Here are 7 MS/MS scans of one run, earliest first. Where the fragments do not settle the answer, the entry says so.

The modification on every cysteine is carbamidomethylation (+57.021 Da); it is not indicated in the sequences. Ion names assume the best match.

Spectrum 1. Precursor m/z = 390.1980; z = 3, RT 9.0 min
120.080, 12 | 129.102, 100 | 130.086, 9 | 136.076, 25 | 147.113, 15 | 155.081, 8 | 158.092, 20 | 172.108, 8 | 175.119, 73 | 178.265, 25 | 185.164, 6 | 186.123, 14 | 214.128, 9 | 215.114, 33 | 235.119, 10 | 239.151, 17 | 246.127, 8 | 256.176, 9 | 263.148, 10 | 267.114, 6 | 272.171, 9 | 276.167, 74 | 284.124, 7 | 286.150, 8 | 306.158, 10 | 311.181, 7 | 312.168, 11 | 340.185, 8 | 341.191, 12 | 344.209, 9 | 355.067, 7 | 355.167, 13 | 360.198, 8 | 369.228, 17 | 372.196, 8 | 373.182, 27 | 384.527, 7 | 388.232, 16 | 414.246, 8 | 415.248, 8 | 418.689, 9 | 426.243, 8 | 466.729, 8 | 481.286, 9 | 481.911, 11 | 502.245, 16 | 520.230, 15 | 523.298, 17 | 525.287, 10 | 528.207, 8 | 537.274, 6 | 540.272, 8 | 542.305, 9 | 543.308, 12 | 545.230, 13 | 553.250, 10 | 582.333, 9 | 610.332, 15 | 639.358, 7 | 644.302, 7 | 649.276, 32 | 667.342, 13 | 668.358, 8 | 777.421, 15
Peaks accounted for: 175.119 [y1] | 388.232 [y3] | 525.287 [y4] | 263.148 [y4²⁺] | 545.230 [b4] | 644.302 [b5] | 158.092 [y1-NH3] | 256.176 [y2-H2O] | 528.207 [b4-NH3] | 384.527 [parent-NH3³⁺]
Interpretation: [Carbamyl]-SREEVHNVR (0.45) / something else (0.55)
Observed mass: 1167.572 Da

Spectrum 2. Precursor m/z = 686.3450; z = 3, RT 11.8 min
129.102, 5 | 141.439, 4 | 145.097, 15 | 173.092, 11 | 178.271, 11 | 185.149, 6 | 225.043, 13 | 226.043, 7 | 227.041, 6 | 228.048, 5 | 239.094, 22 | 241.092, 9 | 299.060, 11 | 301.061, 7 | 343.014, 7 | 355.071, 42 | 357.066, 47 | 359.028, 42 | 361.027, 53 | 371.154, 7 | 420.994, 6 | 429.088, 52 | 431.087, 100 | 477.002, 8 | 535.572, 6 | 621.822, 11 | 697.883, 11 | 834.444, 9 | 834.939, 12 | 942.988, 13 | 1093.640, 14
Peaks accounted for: 1093.640 [y10] | 697.883 [y13²⁺] | 834.444 [y16²⁺] | 173.092 [b2] | 129.102 [y1-H2O] | 371.154 [b4-H2O] | 145.097 [a2] | 834.939 [y16²⁺ 13C]
Interpretation: TASEGSEAETPEAPKQPAKK with an M+1 precursor (0.60) / something else (0.40)
Observed mass: 2056.013 Da (M+1 peak)

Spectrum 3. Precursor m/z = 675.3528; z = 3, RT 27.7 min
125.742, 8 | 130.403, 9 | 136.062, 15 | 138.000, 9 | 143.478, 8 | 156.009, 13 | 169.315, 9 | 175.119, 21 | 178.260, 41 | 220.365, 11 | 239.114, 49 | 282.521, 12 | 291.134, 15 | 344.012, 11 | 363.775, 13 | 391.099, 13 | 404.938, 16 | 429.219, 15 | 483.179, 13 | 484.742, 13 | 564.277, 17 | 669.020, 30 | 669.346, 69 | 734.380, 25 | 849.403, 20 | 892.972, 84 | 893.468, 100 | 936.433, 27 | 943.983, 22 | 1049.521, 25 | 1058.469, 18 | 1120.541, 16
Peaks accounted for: 175.119 [y1] | 564.277 [y5] | 734.380 [y7] | 849.403 [y8] | 936.433 [y9] | 1049.521 [y10] | 892.972 [y17²⁺] | 239.114 [b2] | 429.219 [b8-H2O²⁺] | 669.020 [parent-H2O³⁺] | 669.346 [parent-NH3³⁺] | 893.468 [y17²⁺ 13C]
Interpretation: HTPRPAQSVLSDGISQSSR with an M+1 precursor (0.90)
Calculated monoisotopic mass: 2022.0243 Da; Bond coverage: 7 of 18; From protein: Dynein axonemal heavy chain 8 (Dnah8, Q91XQ0); Location: 115-133; Observed mass: 2023.037 Da (M+1 peak)

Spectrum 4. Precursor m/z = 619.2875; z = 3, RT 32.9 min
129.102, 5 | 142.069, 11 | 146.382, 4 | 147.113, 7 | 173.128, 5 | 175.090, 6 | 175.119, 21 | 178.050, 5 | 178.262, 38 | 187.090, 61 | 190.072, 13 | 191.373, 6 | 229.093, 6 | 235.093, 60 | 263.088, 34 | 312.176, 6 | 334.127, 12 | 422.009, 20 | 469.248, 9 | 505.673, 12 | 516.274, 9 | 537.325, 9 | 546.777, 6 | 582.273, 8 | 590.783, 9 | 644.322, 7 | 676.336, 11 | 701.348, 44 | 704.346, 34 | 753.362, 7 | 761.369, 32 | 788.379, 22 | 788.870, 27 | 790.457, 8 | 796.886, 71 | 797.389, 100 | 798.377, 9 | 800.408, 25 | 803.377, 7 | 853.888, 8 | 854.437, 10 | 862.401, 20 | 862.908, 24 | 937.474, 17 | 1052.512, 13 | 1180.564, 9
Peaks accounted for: 175.119 [y1] | 312.176 [y2] | 516.274 [y4] | 644.322 [y5] | 701.348 [y6] | 800.408 [y7] | 937.474 [y8] | 469.248 [y8²⁺] | 1052.512 [y9] | 1180.564 [y10] | 590.783 [y10²⁺] | 704.346 [y13²⁺] | 761.369 [y14²⁺] | 796.886 [y15²⁺] | 862.401 [y16²⁺] | 263.088 [b2] | 334.127 [b3] | 582.273 [y10-NH3²⁺] | 788.379 [y15-NH3²⁺] | 853.888 [y16-NH3²⁺] | 235.093 [a2] | 229.093 [internal NGG] | 797.389 [y15²⁺ 13C] | 862.908 [y16²⁺ 13C]
Interpretation: MMANGGIQDHVGQGFHR with an M+1 precursor (0.99)
Calculated monoisotopic mass: 1853.8414 Da; Bond coverage: 13 of 16; From protein: Spermatogenesis-associated protein 20 (Spata20, Q80YT5); Location: 307-323; Observed mass: 1854.841 Da (M+1 peak)

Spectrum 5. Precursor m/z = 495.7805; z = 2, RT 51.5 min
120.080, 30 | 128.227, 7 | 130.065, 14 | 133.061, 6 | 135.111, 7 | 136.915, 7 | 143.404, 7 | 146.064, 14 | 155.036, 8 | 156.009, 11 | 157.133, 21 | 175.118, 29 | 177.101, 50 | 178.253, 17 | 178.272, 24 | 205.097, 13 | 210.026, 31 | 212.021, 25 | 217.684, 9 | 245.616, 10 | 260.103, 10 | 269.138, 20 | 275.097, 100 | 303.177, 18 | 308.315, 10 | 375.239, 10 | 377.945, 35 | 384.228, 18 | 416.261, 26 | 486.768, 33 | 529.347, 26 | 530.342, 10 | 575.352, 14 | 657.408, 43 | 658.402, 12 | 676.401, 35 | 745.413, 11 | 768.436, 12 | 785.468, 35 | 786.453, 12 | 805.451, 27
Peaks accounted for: 175.118 [y1] | 303.177 [y2] | 416.261 [y3] | 529.347 [y4] | 657.408 [y5] | 785.468 [y6] | 205.097 [b2] | 768.436 [y6-NH3] | 177.101 [a2] | 486.768 [parent-NH3²⁺] | 120.080 [Imm-F]
Interpretation: GFQQLLQR with an M+1 precursor (0.99)
Calculated monoisotopic mass: 988.5454 Da; Bond coverage: 6 of 7; From protein: Plasma serine protease inhibitor (Serpina5, P70458); Location: 108-115; Observed mass: 989.546 Da (M+1 peak)

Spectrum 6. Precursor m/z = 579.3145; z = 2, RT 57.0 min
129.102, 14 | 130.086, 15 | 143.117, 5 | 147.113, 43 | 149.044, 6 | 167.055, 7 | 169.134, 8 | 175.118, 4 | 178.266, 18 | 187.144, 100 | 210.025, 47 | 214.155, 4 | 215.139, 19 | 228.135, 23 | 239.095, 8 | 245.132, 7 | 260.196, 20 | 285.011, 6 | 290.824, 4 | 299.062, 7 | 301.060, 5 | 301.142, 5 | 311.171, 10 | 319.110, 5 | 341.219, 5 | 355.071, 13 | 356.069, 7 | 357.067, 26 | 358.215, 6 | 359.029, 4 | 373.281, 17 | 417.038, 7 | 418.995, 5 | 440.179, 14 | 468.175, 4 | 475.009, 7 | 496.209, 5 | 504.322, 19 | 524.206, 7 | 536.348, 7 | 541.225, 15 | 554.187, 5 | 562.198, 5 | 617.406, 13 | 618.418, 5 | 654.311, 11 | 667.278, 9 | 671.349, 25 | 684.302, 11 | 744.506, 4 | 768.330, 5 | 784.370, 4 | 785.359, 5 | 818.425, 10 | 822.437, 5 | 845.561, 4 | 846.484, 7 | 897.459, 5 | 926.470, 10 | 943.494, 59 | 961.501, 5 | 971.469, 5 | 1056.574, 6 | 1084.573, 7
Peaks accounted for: 147.113 [y1] | 260.196 [y2] | 373.281 [y3] | 504.322 [y4] | 617.406 [y5] | 846.484 [y7] | 943.494 [y8] | 1056.574 [y9] | 215.139 [b2] | 541.225 [b5] | 654.311 [b6] | 129.102 [y1-H2O] | 130.086 [y1-NH3] | 926.470 [y8-NH3] | 768.330 [b7-NH3] | 187.144 [a2] | 245.132 [internal IM] | 358.215 [internal IML] | 440.179 [internal LD[Dehydrated]ND]
Interpretation: TLD[Dehydrated]NDIMLIK (0.75) / TLDND[Dehydrated]IMLIK (0.10)
Observed mass: 1156.614 Da

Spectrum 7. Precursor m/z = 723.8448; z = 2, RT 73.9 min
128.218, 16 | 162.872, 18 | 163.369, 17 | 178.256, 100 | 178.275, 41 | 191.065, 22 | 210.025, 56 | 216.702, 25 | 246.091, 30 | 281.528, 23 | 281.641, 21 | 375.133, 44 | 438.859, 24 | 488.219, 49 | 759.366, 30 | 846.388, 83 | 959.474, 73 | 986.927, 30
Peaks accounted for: 846.388 [y8] | 959.474 [y9] | 246.091 [b2] | 375.133 [b3] | 488.219 [b4] | 759.366 [b7]
Interpretation: [Carbamyl]-AMELLSACQGPAR (0.40) / something else (0.60)
Observed mass: 1445.675 Da

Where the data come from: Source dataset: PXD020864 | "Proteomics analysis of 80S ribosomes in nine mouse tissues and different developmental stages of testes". The analysed material came from Mus musculus. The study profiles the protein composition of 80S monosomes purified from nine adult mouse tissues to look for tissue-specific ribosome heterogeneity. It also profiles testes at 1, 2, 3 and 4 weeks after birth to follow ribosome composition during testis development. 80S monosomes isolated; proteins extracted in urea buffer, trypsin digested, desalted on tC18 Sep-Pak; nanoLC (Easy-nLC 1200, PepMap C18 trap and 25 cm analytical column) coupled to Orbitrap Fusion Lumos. Recorded for this sample: material: testis; time: adult; extract: 80S ribosome (monosome) proteins. Cleavage enzyme: trypsin. Instrument = Orbitrap Fusion Lumos; fragmentation = HCD.